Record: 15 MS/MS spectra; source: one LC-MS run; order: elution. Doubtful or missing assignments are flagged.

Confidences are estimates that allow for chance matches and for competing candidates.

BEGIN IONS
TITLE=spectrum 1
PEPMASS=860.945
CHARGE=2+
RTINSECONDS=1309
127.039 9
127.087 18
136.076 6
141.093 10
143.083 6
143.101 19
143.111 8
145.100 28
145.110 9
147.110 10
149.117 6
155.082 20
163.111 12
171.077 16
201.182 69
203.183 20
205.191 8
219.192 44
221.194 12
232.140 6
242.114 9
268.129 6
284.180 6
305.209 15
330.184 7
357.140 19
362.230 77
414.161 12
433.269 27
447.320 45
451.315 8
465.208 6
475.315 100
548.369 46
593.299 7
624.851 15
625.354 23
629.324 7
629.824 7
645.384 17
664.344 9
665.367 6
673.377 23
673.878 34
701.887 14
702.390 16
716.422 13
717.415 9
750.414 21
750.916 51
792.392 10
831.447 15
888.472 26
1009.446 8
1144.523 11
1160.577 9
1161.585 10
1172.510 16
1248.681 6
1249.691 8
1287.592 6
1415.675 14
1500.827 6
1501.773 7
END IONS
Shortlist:
#1 (+304.21)-QC(+57.02)AQC(+57.02)GYPK(+304.21) as its M+1 isotope: highly likely, 90%
Ions assigned: 136.076 -> Y immonium, 305.209 -> intact tag, 433.269 -> b1, 451.315 -> y1, 548.369 -> y2, 593.299 -> b2, 792.392 -> b4, 1009.446 -> b6, 1172.510 -> b7

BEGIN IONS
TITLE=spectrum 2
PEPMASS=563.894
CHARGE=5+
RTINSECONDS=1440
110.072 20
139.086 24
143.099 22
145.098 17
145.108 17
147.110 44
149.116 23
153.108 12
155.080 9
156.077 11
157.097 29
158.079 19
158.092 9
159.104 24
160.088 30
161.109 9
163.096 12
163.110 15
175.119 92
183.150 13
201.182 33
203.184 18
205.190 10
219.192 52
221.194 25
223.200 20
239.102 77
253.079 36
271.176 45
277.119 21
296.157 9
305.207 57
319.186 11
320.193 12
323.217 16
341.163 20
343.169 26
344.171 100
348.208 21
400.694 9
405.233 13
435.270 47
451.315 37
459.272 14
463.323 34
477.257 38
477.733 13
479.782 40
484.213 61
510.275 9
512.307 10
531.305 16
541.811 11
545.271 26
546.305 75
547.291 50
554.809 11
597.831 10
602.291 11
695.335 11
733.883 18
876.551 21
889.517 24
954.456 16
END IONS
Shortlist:
#1 (+304.21)-GDP(+15.99)GK(+304.21)DGSAGPIGQPGPTGPSGER: less likely, 35%
Ions assigned: 158.092 -> y1-NH3, 175.119 -> y1, 343.169 -> y3-H2O, 400.694 -> y8^2+, 477.257 -> b2, 477.733 -> y10^2+, 531.305 -> b5-H2O^2+, 545.271 -> y5, 597.831 -> b6^2+, 602.291 -> y6, 695.335 -> y15-NH3^2+, 733.883 -> b10^2+, 954.456 -> y10

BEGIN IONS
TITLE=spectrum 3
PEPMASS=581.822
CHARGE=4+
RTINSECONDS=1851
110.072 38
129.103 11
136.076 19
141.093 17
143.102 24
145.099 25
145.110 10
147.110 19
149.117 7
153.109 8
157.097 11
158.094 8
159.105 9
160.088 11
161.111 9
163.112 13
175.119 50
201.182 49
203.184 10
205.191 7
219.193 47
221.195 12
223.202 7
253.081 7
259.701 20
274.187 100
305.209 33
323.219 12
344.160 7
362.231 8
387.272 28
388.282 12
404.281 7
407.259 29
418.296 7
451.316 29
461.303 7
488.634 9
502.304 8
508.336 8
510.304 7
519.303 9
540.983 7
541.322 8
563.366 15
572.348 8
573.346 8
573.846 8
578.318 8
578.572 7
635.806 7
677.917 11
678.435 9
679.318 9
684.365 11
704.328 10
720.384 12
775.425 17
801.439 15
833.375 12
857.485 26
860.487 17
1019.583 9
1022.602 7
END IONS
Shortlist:
#1 (+304.21)-KLFDK(+304.21)NHEEWDVR: less likely, 20%
#2 K(+304.21)LFDK(+304.21)NHEEWDVR: less likely, 15%
The doubt is over which residue is modified.
Ions assigned (top candidate): 110.072 -> H immonium, 158.094 -> y1-NH3, 175.119 -> y1, 274.187 -> y2, 344.160 -> y5-NH3^2+, 540.983 -> b8^3+, 541.322 -> b8^3+ isotope, 677.917 -> b6^2+, 684.365 -> b11^3+, 704.328 -> y5, 775.425 -> prec^3+, 833.375 -> y6

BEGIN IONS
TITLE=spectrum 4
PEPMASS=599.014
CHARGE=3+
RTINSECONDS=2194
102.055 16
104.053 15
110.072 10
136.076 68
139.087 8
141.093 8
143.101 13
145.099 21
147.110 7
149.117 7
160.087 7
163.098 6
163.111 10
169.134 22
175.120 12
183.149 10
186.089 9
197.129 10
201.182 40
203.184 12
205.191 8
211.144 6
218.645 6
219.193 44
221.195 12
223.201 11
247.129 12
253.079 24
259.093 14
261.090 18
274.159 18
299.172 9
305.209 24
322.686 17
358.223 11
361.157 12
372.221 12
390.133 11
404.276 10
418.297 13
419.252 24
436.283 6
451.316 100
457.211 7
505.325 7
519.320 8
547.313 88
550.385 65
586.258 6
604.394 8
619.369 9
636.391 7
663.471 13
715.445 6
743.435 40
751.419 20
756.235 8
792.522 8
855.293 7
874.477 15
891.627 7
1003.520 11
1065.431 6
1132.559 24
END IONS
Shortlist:
#1 (+304.21)-NQPVMEEIVK(+304.21): almost certain, 99%
Ions assigned: 102.055 -> E immonium, 104.053 -> M immonium, 390.133 -> int. MEE, 419.252 -> b1, 451.316 -> y1, 457.211 -> int. PVME, 519.320 -> a2, 547.313 -> b2, 550.385 -> y2, 586.258 -> int. PVMEE, 663.471 -> y3, 715.445 -> a4, 743.435 -> b4, 874.477 -> b5, 1003.520 -> b6, 1132.559 -> b7

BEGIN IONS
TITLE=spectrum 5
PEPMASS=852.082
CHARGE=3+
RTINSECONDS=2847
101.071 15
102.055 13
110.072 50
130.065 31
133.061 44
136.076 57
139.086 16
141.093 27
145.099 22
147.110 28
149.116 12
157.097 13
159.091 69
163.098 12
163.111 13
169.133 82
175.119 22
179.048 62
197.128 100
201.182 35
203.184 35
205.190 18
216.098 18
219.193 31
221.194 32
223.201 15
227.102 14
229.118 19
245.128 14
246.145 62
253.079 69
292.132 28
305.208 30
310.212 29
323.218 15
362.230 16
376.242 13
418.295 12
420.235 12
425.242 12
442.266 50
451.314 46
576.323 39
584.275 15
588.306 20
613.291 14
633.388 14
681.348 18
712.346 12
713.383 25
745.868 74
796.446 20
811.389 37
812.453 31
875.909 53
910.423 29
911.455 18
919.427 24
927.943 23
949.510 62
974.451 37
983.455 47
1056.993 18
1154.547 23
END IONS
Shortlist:
#1 (+304.21)-GVDHVHPEWEMESQFPVIN: almost certain, 99%
Ions assigned: 101.071 -> Q immonium, 102.055 -> E immonium, 110.072 -> H immonium, 133.061 -> y1, 159.091 -> W immonium, 169.133 -> int. PV-CO, 197.128 -> int. PV, 216.098 -> int. SQ, 227.102 -> int. PE, 229.118 -> y2-NH3, 245.128 -> int. FP, 246.145 -> y2, 310.212 -> int. PVI, 362.230 -> b1, 425.242 -> y4-NH3, 442.266 -> y4, 576.323 -> b3, 588.306 -> b8^2+, 681.348 -> b9^2+, 713.383 -> b4, 745.868 -> b10^2+, 811.389 -> b11^2+, 812.453 -> b5, 875.909 -> b12^2+, 910.423 -> b13-H2O^2+, 919.427 -> b13^2+, 949.510 -> b6, 974.451 -> b14-H2O^2+, 983.455 -> b14^2+, 1056.993 -> b15^2+

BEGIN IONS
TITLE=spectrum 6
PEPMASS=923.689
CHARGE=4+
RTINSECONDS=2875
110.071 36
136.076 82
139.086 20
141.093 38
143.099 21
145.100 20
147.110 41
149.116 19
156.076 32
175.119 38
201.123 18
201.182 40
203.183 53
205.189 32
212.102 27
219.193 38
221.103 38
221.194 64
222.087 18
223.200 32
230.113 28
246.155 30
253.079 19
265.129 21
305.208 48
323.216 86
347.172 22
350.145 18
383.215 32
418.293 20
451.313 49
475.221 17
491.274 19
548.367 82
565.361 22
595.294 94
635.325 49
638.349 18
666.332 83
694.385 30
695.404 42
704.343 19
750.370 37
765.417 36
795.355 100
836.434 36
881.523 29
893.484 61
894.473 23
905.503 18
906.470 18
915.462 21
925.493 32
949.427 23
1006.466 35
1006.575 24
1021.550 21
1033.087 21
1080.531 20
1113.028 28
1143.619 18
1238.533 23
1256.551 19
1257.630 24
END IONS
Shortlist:
#1 (+304.21)-SQDC(+57.02)PGGYSLVGDQC(+57.02)LM(+15.99)FVNHLNLPHGEAR: highly likely, 90%
Ions assigned: 110.071 -> H immonium, 136.076 -> Y immonium, 175.119 -> y1, 212.102 -> int. PGG, 246.155 -> y2, 635.325 -> b3, 666.332 -> y6, 795.355 -> b4, 949.427 -> b6, 1006.466 -> b7, 1143.619 -> y10, 1238.533 -> b9-H2O, 1256.551 -> b9, 1257.630 -> y11

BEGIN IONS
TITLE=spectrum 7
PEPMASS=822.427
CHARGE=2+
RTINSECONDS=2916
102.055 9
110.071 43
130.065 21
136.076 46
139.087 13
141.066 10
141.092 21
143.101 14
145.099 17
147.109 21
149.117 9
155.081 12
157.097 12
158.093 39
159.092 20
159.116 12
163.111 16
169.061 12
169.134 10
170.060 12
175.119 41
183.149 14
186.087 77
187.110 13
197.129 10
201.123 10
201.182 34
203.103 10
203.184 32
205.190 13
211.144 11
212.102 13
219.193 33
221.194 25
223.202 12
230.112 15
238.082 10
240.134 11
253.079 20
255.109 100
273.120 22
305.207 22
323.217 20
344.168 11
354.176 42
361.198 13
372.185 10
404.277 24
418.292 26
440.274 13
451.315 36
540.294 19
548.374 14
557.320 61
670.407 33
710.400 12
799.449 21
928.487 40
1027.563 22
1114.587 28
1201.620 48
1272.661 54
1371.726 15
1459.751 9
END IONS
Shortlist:
#1 NASVASSVEELPVWR: almost certain, 99%
Ions assigned: 102.055 -> E immonium, 158.093 -> a2, 159.092 -> W immonium, 169.061 -> b2-NH3, 169.134 -> int. PV-CO, 175.119 -> y1, 183.149 -> int. LP-CO, 186.087 -> b2, 187.110 -> int. SV, 197.129 -> int. PV, 211.144 -> int. LP, 255.109 -> b3-H2O, 273.120 -> b3, 344.168 -> y2-NH3, 354.176 -> b4-H2O, 361.198 -> y2, 372.185 -> b4, 540.294 -> y4-NH3, 557.320 -> y4, 670.407 -> y5, 799.449 -> y6, 928.487 -> y7, 1027.563 -> y8, 1114.587 -> y9, 1201.620 -> y10, 1272.661 -> y11, 1371.726 -> y12

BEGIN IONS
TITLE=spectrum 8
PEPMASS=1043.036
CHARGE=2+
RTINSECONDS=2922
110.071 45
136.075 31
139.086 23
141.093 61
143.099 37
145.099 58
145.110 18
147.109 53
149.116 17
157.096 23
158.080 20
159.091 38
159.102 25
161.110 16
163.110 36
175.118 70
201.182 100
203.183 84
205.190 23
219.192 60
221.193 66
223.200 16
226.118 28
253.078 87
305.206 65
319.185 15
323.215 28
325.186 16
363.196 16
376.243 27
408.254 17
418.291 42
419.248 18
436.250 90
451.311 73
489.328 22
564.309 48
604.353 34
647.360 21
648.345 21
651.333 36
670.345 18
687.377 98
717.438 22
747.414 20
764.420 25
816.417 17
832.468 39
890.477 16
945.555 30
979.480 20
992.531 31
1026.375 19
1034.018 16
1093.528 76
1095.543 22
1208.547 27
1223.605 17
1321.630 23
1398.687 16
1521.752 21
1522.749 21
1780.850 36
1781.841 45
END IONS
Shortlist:
#1 (+304.21)-MQSLLDNYEPQVTSR: almost certain, 99%
Ions assigned: 136.075 -> Y immonium, 175.118 -> y1, 325.186 -> int. PQV, 363.196 -> y3, 408.254 -> a1, 436.250 -> b1, 564.309 -> b2, 651.333 -> b3, 670.345 -> y6-NH3, 687.377 -> y6, 764.420 -> b4, 816.417 -> y7, 979.480 -> y8, 992.531 -> b6, 1034.018 -> prec-H2O^2+, 1093.528 -> y9, 1208.547 -> y10, 1321.630 -> y11, 1398.687 -> b9, 1521.752 -> y13, 1522.749 -> y13 isotope

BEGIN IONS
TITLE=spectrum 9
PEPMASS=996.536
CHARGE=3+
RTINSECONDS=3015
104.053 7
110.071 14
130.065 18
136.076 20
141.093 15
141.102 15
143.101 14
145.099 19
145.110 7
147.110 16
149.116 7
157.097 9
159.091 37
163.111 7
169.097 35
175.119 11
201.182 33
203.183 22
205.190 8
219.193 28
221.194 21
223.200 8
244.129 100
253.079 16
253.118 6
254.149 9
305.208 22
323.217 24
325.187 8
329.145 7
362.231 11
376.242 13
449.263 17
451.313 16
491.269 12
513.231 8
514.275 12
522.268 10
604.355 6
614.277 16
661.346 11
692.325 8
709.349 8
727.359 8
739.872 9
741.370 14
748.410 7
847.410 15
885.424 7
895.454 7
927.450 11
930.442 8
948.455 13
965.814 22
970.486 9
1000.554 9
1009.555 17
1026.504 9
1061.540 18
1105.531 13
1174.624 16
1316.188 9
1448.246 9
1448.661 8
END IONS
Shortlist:
#1 (+304.21)-GSPDADTIIYFTK(+304.21)PVGTGSDLPAG: highly likely, 90%
Ions assigned: 136.076 -> Y immonium, 244.129 -> y3, 254.149 -> int. PVG, 362.231 -> b1, 449.263 -> b2, 661.346 -> b4, 847.410 -> b6, 930.442 -> b7-H2O, 948.455 -> b7, 970.486 -> y11, 1000.554 -> b13-H2O^2+, 1009.555 -> b13^2+, 1061.540 -> b8, 1174.624 -> b9, 1316.188 -> b20^2+

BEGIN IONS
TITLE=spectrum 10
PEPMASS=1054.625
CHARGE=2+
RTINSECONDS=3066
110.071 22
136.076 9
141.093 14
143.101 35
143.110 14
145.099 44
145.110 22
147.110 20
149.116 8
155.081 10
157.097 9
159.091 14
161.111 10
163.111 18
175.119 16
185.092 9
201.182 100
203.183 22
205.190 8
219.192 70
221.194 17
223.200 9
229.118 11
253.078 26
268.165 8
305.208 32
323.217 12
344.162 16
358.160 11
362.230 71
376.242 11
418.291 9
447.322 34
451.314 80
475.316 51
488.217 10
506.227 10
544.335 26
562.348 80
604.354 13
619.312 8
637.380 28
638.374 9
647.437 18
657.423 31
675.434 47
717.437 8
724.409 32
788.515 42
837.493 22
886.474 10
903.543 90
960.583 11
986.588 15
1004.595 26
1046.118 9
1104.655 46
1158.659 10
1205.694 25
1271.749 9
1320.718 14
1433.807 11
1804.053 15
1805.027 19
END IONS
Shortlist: not identified

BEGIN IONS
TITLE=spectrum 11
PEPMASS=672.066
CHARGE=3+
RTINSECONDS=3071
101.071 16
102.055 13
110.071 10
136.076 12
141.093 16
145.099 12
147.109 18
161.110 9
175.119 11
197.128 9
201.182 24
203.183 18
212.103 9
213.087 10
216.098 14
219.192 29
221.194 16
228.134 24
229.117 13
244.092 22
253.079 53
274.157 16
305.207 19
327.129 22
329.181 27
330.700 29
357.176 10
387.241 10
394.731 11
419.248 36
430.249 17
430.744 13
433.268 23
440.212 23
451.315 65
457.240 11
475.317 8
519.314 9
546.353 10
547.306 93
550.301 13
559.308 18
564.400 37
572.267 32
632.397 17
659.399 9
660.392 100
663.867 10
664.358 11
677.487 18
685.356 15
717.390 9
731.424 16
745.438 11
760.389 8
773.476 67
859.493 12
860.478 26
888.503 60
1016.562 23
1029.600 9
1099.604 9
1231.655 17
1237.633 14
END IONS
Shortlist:
#1 (+304.21)-QLGQEFTEVLIK(+304.21) as its M+1 isotope: almost certain, 99%
Ions assigned: 101.071 -> Q immonium, 102.055 -> E immonium, 433.268 -> b1, 451.315 -> y1, 546.353 -> b2, 564.400 -> y2, 677.487 -> y3, 731.424 -> b4, 860.478 -> b5, 1237.633 -> b8

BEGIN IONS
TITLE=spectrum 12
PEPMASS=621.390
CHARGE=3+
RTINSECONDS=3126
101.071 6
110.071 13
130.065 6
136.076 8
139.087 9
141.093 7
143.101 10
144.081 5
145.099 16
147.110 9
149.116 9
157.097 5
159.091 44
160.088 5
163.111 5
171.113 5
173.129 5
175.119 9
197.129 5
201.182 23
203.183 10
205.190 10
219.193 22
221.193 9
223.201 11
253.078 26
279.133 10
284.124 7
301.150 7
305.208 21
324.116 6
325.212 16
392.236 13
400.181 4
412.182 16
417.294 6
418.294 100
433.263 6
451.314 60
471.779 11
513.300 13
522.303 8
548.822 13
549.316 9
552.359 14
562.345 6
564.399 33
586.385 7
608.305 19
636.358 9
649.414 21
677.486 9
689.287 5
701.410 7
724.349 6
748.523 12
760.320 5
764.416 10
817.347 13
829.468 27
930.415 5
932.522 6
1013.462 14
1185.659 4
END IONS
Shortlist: no peptide assigned

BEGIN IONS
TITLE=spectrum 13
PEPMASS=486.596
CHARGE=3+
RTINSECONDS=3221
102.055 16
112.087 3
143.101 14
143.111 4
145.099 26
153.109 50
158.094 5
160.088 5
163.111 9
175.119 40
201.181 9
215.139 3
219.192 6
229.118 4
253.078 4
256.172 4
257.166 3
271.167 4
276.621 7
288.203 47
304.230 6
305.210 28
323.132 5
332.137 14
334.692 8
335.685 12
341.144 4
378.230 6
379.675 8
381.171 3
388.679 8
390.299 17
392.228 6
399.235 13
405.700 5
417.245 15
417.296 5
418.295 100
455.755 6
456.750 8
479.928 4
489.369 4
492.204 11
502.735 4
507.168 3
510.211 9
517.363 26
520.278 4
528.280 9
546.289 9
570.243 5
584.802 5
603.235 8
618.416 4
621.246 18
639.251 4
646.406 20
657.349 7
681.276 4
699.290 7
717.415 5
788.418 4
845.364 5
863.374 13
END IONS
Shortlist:
#1 (+304.21)-IVELEEELR with an aluminium ion in place of three protons (+23.958 Da) (unlocalised): highly likely, 90%
Ions assigned: 102.055 -> E immonium, 112.087 -> R-NH3 immonium, 158.094 -> y1-NH3, 175.119 -> y1, 229.118 -> int. VE, 276.621 -> y4-H2O^2+, 288.203 -> y2, 305.210 -> intact tag, 341.144 -> y5-H2O^2+, 390.299 -> a1, 399.235 -> y3-H2O, 417.245 -> y3, 418.295 -> b1, 489.369 -> a2, 517.363 -> b2, 570.243 -> y4, 618.416 -> a3, 646.406 -> b3, 681.276 -> y5-H2O, 699.290 -> y5

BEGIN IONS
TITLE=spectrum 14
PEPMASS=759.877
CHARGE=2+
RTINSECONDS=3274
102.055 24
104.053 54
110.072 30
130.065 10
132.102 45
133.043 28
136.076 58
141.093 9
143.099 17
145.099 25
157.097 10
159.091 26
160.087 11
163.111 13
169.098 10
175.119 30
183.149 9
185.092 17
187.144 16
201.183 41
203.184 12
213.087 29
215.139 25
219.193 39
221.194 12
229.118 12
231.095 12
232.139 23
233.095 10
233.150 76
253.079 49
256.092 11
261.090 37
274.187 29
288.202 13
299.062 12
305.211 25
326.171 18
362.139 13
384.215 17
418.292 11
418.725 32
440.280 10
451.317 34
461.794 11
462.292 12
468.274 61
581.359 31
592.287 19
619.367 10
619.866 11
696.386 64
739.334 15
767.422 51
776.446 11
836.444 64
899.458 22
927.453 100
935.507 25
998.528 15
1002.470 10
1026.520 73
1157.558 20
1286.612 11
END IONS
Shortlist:
#1 (+304.21)-YLDAC(+57.02)VMETL: almost certain, 99%
Ions assigned: 102.055 -> E immonium, 104.053 -> M immonium, 132.102 -> y1, 133.043 -> C(cam) immonium, 136.076 -> Y immonium, 213.087 -> int. ET-H2O, 215.139 -> y2-H2O, 229.118 -> int. LD, 231.095 -> int. ET, 233.095 -> int. ME-CO, 233.150 -> y2, 261.090 -> int. ME, 305.211 -> intact tag, 362.139 -> int. MET, 440.280 -> a1, 468.274 -> b1, 581.359 -> b2, 696.386 -> b3, 767.422 -> b4, 899.458 -> a5, 927.453 -> b5, 998.528 -> a6, 1026.520 -> b6, 1157.558 -> b7, 1286.612 -> b8

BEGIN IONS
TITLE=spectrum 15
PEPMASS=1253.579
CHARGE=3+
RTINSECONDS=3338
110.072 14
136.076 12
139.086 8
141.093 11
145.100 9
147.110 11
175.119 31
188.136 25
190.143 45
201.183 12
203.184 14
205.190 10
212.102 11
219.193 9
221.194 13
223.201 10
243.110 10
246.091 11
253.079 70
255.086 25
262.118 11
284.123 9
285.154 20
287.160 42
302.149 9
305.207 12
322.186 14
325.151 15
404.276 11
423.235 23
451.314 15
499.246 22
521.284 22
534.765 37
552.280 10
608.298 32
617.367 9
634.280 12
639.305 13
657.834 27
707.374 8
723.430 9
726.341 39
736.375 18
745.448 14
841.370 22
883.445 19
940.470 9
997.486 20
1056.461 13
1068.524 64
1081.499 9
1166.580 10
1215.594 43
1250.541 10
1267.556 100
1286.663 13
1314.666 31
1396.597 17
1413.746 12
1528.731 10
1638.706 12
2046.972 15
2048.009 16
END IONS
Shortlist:
#1 (+304.21)-TDTNFGGAFVVDSIMNFNQEPNSQDSSETFR: more likely than not, 75%
Ions assigned: 175.119 -> y1, 212.102 -> int. PN, 243.110 -> int. NQ, 246.091 -> int. MN, 262.118 -> int. NF, 322.186 -> y2, 423.235 -> y3, 521.284 -> b2, 552.280 -> y4, 634.280 -> y11^2+, 639.305 -> y5, 726.341 -> y6, 736.375 -> b4, 841.370 -> y7, 883.445 -> b5, 940.470 -> b6, 997.486 -> b7, 1056.461 -> y9, 1068.524 -> b8, 1215.594 -> b9, 1250.541 -> y11-NH3, 1267.556 -> y11, 1286.663 -> a10, 1314.666 -> b10, 1396.597 -> y12, 1413.746 -> b11, 1638.706 -> y14

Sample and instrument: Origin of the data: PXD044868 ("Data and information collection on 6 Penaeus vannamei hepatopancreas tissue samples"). Sample organism: Penaeus vannamei. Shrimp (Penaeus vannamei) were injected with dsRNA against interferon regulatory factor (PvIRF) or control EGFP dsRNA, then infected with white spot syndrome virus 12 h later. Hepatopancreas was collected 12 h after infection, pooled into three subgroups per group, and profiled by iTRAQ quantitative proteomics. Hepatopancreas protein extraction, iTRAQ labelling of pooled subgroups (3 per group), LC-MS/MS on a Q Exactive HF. Recorded for this sample: material: hepatopancreas; treatment: white spot syndrome virus infection; time: 12 h post infection. Proteolytic enzyme: trypsin. Mass spectrometer: Q Exactive HF.